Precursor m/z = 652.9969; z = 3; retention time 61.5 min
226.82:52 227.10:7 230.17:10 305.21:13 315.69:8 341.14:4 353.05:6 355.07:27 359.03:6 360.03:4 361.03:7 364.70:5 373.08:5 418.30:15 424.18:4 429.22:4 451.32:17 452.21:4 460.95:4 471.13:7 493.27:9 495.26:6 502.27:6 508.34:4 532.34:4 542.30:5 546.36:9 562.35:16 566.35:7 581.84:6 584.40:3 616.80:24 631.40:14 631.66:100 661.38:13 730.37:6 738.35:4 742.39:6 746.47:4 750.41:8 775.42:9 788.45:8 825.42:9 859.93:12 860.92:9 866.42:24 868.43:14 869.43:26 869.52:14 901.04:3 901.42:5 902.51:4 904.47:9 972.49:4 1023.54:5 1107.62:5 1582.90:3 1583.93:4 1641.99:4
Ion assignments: 305.21 -> cleaved tag; 315.69 -> y5++; 418.30 -> b1; 429.22 -> y3-NH3; 542.30 -> y4-NH3; 546.36 -> b2; 631.66 -> precursor-CH4SO+++; 661.38 -> b3; 742.39 -> y6-NH3; 775.42 -> b4; 825.42 -> b11-H2O++; 904.47 -> b5
Candidate peptides:
#1 (+304.21)-LQDNEFM(+15.99)EALRDR - very likely, 90%
Precursor mass error: -0.4 ppm | Explained intensity: 31% | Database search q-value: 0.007 | From protein: Serine protein kinase (prkA, Q6MR70) | Protein's organism: Bdellovibrio bacteriovorus | Residues the ladder does not order: F6-E8, A9-R13

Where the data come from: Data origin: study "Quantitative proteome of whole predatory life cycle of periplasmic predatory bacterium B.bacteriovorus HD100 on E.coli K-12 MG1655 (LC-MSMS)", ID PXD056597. Species of origin: Bdellovibrio bacteriovorus HD100. Recorded for this sample: strain: HD100 and K-12 MG1655; material: cell pellet; genotype: wild type; medium: Ca/HEPES buffer. Proteins were subjected to digestion with trypsin. Tandem mass spectra were obtained on Orbitrap Fusion Lumos.